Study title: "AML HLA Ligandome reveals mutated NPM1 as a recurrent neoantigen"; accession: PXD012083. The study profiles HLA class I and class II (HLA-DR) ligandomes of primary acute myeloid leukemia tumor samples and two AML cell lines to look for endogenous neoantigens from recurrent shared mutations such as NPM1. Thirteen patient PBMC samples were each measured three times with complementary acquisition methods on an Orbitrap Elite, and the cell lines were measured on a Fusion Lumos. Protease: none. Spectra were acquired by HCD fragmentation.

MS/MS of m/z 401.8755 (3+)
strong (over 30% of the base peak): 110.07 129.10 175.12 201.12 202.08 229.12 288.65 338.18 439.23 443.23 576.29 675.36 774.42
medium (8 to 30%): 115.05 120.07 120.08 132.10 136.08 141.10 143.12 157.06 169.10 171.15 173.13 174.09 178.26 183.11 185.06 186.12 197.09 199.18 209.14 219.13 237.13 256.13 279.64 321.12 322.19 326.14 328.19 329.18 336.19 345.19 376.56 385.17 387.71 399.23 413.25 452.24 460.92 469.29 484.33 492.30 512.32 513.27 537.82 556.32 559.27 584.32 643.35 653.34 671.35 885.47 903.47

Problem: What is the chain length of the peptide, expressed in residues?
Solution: 10 amino acid residues.

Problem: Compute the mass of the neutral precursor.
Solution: 1202.605 Da, calculated as (m/z − 1.00728) × 3.

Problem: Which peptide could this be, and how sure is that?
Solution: SNVEVVHTYR, high

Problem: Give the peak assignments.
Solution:
y4	576.29
y4^2+	288.65
y5	675.36
y3	439.23
b2	202.08
imm(H)	110.07
int(VE)	229.12
y2	338.18
y6	774.42
int(VE-CO)	201.12
y1	175.12
y7-H2O^2+	443.23
y7	903.47
y6^2+	387.71
b2-NH3	185.06
y5-H2O^2+	329.18
y7^2+	452.24
imm(Y)	136.08
y4-H2O^2+	279.64
int(VH)	237.13
a2	174.09
int(VEV)	328.19
int(VH-CO)	209.14
y7-H2O	885.47

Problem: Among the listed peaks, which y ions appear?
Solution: y1, y2, y3, y4, y5, y6 and y7.

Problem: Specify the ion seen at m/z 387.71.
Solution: You are looking at y6^2+ at m/z 387.71, which corresponds to the last 6 residues (VVHTYR), charge 2+.